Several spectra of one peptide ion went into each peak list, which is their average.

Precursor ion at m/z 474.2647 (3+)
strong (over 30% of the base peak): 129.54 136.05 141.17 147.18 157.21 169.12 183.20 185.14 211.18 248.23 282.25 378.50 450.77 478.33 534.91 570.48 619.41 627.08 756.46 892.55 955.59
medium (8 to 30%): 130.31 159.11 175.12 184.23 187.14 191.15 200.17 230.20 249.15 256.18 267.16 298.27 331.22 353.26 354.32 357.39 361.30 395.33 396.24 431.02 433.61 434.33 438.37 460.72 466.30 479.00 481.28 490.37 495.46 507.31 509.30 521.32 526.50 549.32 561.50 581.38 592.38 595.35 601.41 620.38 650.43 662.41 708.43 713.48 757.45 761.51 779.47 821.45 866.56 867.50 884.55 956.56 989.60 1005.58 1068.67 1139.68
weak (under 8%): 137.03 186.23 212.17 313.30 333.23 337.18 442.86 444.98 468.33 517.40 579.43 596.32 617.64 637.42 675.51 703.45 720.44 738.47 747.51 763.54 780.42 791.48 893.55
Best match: APLALAQHEEITK
Estimated confidence: confident, 99%
Next best: nothing close
Formula: C63H105N17O20
Monoisotopic mass: 1419.7722 Da
Matched intensity: 44%
Order taken from the database: none
Interpreted peaks: 141.17 (a2), 147.18 (y1), 169.12 (b2), 230.20 (y2-H2O), 248.23 (y2), 282.25 (b3), 333.23 (b7++), 353.26 (b4), 361.30 (y3), 438.37 (a5), 442.86 (y7++), 450.77 (y12+++), 466.30 (b5 or b9++), 468.33 (prec-H2O+++), 478.33 (y8++), 490.37 (y4), 534.91 (y9++), 570.48 (y10++), 601.41 (y5-H2O), 619.41 (y5), 620.38 (y5 iso1), 627.08 (y11++), 675.51 (y12++), 738.47 (y6-H2O), 756.46 (y6), 757.45 (y6 iso1), 867.50 (y7-NH3), 884.55 (y7), 955.59 (y8), 956.56 (y8 iso1), 1068.67 (y9), 1139.68 (y10)

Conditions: Species: Zea mays. Frag. method: HCD. Fragments were measured at unit resolution, so match them within 0.5 m/z.